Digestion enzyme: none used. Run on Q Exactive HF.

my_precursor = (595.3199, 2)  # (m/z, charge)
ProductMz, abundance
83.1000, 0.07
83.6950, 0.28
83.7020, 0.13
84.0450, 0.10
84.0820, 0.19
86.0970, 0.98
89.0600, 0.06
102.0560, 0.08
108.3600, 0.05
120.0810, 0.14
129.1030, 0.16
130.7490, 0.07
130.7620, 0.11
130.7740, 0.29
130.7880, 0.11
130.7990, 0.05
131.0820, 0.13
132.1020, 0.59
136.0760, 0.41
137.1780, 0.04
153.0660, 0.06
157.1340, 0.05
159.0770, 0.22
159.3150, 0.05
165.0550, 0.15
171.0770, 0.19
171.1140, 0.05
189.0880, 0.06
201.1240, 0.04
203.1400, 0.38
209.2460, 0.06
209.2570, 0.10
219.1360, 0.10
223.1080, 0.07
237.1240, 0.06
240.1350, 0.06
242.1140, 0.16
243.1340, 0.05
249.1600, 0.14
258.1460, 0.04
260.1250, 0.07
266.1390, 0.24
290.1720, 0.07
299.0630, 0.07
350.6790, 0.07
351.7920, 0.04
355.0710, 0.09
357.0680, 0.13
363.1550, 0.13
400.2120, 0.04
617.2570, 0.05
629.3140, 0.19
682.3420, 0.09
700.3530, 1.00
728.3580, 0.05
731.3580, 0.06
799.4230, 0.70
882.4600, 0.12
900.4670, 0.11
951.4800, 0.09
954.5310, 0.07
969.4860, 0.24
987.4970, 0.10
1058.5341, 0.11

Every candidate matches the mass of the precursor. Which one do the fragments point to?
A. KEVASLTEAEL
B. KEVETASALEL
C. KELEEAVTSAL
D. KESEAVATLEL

C, namely KELEEAVTSAL. Matched b and y ions stand at 3 for A, 3 for B, 12 for C and 3 for D.

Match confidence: very high, 99%
Assignments: y1 132.1020, y2 203.1400, y3 290.1720, b2 258.1460, b5 629.3140, b6 700.3530, b6 2+ 350.6790, b7 799.4230, b7 2+ 400.2120, b8 900.4670, b9 987.4970, b10 1058.5341, b2-H2O 240.1350, b6-H2O 682.3420, b8-H2O 882.4600, b9-H2O 969.4860, internal SA-CO 131.0820, internal SA 159.0770, internal TS-H2O 171.0770, internal AV 171.1140, internal TS 189.0880, internal VT 201.1240, internal TSA-H2O 242.1140, internal EL 243.1340, internal TSA 260.1250, E-H2O immonium 84.0450, K-NH3 immonium 84.0820, L/I immonium 86.0970, E immonium 102.0560